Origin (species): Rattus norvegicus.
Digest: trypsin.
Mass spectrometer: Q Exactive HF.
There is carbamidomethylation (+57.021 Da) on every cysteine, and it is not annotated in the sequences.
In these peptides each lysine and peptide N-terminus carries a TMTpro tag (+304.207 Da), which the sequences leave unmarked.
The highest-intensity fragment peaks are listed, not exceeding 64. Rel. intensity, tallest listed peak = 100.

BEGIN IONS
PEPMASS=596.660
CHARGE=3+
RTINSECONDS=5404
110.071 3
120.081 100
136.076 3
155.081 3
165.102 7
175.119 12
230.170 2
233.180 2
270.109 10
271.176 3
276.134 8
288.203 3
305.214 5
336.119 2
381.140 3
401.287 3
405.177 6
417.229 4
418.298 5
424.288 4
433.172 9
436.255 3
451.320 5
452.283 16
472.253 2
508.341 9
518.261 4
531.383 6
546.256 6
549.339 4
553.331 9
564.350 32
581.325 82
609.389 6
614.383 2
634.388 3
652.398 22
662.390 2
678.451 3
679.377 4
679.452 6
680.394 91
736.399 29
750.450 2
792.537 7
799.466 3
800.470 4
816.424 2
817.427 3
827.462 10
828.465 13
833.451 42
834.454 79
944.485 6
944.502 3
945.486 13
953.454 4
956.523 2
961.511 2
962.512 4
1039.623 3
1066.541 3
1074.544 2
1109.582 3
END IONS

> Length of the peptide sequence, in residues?
A total of 12 residues.

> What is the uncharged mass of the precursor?
Computed: 1786.958 Da. Method: (m/z − 1.00728) × 3.

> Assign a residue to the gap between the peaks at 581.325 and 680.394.
A residue mass of 99.068, that of valine (V), matches the observed gap of 99.069.

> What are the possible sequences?
FEVFQPGDYIIR
Confidence: 0.99

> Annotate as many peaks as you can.
175.119 is y1 +R, 288.203 is y2 +I, 401.287 is y3 +I, 564.350 is y4 +Y, 679.377 is y5 +D, 736.399 is y6 +G, 833.451 is y7 +P, 417.229 is y7²⁺, 961.511 is y8 +Q, 452.283 is b1 +F, 581.325 is b2 +E, 680.394 is b3 +V, 827.462 is b4 +F, 271.176 is y2-NH3, 816.424 is y7-NH3, 944.485 is y8-NH3, 472.253 is y8-H2O²⁺, 662.390 is b3-H2O, 424.288 is a1, 553.331 is a2, 652.398 is a3, 799.466 is a4, 155.081 is int. PG, 270.109 is int. PGD, 276.134 is int. FQ, 336.119 is int. GDY, 433.172 is int. PGDY, 546.256 is int. PGDYI, 120.081 is immonium F, 136.076 is immonium Y, 305.214 is cleaved tag